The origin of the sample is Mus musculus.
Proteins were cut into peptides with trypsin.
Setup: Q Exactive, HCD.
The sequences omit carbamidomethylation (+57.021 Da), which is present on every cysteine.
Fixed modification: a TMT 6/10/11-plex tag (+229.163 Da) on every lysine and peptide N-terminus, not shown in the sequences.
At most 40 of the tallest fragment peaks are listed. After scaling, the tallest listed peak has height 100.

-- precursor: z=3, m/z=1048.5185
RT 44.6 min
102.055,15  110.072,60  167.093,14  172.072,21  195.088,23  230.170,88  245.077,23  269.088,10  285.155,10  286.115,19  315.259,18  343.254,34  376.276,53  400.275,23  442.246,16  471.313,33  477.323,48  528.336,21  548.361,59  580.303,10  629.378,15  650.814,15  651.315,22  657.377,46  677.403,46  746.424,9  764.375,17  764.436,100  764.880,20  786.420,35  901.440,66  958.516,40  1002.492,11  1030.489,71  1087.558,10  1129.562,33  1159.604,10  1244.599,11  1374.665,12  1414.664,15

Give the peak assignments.
* 376.276 = y1 +K
* 477.323 = y2 +T
* 548.361 = y3 +A
* 677.403 = y4 +E
* 764.436 = y5 +S
* 958.516 = y7 +GH
* 1087.558 = y8 +E
* 1374.665 = y11 +TDA
* 343.254 = b1 +L
* 400.275 = b2 +G
* 471.313 = b3 +A
* 528.336 = b4 +G
* 657.377 = b5 +E
* 786.420 = b6 +E
* 901.440 = b7 +D
* 1030.489 = b8 +E
* 1129.562 = b9 +V
* 1414.664 = b12 +NGN
* 746.424 = y5-H2O
* 442.246 = y6-H2O(2+)
* 315.259 = a1
* 629.378 = a5
* 1002.492 = a8
* 167.093 = int. GH-CO
* 172.072 = int. NG
* 195.088 = int. GH
* 245.077 = int. ED
* 285.155 = int. GNL
* 286.115 = int. NGN
* 102.055 = E immonium
* 110.072 = H immonium
* 230.170 = cleaved tag

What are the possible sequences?
* LGAGEEDEVNGNLLETDAEGHSEATK | 99%

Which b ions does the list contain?
b1, b2, b3, b4, b5, b6, b7, b8, b9 and b12.